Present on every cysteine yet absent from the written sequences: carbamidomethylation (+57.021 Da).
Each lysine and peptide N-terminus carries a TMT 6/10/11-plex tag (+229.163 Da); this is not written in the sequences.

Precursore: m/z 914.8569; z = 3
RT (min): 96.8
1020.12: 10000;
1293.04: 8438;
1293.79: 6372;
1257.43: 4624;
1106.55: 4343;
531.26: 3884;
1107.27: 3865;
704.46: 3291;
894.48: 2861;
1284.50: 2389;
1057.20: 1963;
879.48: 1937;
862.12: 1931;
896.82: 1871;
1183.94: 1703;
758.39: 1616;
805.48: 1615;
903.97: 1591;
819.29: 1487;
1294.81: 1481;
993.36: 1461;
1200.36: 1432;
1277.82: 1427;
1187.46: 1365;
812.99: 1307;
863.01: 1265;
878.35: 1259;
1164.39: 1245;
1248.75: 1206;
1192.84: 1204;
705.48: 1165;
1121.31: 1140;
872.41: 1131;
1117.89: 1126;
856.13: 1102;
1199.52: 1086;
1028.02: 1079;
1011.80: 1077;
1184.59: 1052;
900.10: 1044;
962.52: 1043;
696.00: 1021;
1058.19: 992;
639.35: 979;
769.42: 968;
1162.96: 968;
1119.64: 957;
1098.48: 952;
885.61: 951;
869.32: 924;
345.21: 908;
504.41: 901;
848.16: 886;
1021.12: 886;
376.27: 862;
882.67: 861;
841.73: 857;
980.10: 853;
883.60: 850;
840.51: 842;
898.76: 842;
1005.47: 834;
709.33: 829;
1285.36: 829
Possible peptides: unassigned

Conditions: The sample derives from Homo sapiens. Experimental condition: material: formalin-fixed paraffin-embedded tumour tissue; clinical group: soft tissue sarcoma; mixed: 10 sarcoma patient samples plus pooled reference; fraction: high-pH fraction 04. The peptides come from proteins digested with trypsin. Mass spectrometer: Orbitrap Fusion Lumos. Fragmentation method: CID. Expect fragment mass errors of up to 0.5 m/z.